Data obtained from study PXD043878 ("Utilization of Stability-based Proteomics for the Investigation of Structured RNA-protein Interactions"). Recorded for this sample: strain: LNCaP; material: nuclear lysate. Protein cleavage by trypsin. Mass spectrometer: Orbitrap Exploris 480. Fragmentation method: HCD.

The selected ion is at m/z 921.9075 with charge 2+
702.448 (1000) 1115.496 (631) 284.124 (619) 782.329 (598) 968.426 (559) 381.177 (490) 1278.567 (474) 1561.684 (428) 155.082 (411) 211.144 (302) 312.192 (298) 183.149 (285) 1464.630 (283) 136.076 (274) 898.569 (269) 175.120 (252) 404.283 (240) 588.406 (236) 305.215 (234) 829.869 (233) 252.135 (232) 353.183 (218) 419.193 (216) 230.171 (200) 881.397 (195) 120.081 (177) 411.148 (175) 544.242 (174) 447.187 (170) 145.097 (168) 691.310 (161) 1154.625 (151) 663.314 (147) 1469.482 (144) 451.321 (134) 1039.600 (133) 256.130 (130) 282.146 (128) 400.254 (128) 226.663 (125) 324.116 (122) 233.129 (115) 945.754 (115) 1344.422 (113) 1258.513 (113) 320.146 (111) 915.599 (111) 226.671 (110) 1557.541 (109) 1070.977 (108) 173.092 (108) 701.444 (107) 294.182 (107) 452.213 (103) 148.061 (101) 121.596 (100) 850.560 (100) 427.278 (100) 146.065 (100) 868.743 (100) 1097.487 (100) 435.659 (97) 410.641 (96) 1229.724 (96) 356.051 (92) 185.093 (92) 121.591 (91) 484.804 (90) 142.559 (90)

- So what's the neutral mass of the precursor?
  1841.800 Da. Working: subtract the proton mass 1.00728 from the m/z, then multiply by 2.

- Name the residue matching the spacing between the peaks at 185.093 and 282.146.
  Between the peaks lies a gap of 97.053, matching proline (P), for which the residue mass is 97.053.

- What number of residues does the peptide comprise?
  Peptide length = 17 residues.

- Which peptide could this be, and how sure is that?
    [+42.0106]-AAPPGEYFSVGSQVSC[+45.9877]R 99%

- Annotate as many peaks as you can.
  175.120: y1, 324.116: y2, 411.148: y3, 782.329: y7, 881.397: y8, 968.426: y9, 1115.496: y10, 1278.567: y11, 1464.630: y13, 1561.684: y14, 829.869: y15²⁺, 185.093: b2, 282.146: b3, 1097.487: y10-H2O, 252.135: internal-PPG, 284.124: internal-PGE, 381.177: internal-PPGE, 447.187: internal-PGEY, 544.242: internal-PPGEY, 691.310: internal-PPGEYF, 120.081: F immonium, 136.076: Y immonium